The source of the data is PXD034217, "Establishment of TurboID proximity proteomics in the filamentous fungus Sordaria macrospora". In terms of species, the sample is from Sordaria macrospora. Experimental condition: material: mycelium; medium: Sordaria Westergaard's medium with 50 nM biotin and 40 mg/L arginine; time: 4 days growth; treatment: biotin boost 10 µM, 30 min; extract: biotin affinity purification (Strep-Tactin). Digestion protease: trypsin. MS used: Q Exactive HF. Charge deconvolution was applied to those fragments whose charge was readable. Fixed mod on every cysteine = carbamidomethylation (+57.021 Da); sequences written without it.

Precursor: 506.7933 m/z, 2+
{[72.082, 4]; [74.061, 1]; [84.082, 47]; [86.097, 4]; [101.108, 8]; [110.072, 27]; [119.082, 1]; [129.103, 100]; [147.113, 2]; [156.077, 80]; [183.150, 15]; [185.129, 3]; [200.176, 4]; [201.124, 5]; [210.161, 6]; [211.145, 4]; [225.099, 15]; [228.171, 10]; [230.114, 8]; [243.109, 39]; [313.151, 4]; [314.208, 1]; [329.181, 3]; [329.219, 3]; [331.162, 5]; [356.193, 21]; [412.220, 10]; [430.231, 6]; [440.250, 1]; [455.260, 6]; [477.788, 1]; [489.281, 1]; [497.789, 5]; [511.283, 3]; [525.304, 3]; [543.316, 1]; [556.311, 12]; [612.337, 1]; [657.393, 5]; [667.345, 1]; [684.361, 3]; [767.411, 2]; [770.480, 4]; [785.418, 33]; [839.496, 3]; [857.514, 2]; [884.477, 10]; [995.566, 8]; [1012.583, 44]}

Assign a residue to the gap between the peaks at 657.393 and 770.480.
That is a gap of 113.087, so it matches leucine or isoleucine (L/I) (residue mass 113.084).

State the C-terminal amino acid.
H = histidine.

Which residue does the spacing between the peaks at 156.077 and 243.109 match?
Here the gap is 87.032, a match for serine (S) with its residue mass of 87.032.

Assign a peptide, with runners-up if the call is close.
1. KVTQTVLSH, probability 0.99

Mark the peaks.
y1 156.08, K-NH3 immonium 84.08, p 1012.58, y2 243.11, y7 785.42, H immonium 110.07, y3 356.19, y2-H2O 225.10, y5 556.31, b2 228.17, y8 884.48, internal TQ 230.11, a1 101.11, internal VTQT 430.23, b2-H2O 210.16, y4 455.26, p-H2O²⁺ 497.79, internal TQT 331.16, b6 657.39, internal VT 201.12, b2-NH3 211.15, L/I immonium 86.10, b7 770.48, internal TQT-H2O 313.15, a2 200.18, V immonium 72.08, b8-H2O 839.50, b3 329.22, internal VTQ 329.18, b8 857.51, y7-H2O 767.41, y6-NH3 667.35, T immonium 74.06, b4-NH3 440.25, internal TVL 314.21

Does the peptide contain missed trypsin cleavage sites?
The peptide has 1, after K1.

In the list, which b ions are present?
b2, b3, b6, b7 and b8.